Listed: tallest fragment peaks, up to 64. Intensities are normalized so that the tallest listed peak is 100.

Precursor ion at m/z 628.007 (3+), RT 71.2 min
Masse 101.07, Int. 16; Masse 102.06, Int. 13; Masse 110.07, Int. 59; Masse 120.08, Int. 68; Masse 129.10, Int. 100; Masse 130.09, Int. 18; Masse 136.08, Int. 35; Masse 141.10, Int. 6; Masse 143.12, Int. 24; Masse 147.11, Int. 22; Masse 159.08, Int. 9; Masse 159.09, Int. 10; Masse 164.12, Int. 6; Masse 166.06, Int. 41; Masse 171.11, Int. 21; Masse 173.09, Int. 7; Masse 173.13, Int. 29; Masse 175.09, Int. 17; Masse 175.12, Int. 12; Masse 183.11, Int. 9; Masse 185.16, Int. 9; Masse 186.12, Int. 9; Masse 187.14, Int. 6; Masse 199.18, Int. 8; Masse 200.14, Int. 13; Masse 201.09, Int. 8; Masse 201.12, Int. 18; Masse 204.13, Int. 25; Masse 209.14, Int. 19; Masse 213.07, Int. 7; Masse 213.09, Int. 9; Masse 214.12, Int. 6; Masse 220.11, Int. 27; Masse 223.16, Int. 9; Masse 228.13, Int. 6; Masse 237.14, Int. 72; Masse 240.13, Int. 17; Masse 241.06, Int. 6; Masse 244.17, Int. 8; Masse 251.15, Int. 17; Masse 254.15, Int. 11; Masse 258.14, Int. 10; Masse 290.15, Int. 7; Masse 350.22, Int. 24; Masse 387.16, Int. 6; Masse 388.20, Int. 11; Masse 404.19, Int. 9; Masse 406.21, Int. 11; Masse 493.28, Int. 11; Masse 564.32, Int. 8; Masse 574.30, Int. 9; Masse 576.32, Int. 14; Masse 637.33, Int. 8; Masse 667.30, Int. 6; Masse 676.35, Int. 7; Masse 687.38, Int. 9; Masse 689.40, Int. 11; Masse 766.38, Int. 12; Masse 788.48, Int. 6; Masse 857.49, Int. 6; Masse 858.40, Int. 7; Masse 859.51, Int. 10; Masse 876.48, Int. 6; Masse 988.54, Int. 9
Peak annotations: 102.06 is immonium E, 110.07 is immonium H, 129.10 is y1-H2O, 130.09 is y1-NH3, 147.11 is y1, 159.09 is immonium W, 186.12 is y2-H2O, 204.13 is y2, 209.14 is a2, 237.14 is b2, 350.22 is b3, 388.20 is y3-H2O, 406.21 is y3, 576.32 is y5, 637.33 is b6, 689.40 is y6, 766.38 is b7, 859.51 is y8, 988.54 is y9
ID: VHLSAEEKEAVLGLW[Oxidation]GK - probable, 90%
Modifications: oxidation on W15
Theoretical neutral mass: 1880.9996 Da
Intensity explained: 44%
Bond coverage: 11 of 16
Neutral mass: 1880.999 Da
Residues the ladder does not order: V1-H2, S4-E6, A10-V11, G13-L14

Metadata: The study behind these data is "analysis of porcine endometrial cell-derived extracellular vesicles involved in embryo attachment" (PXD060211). Origin (species): Sus scrofa domesticus. Digestion protease: trypsin. Instrument of acquisition: Q Exactive.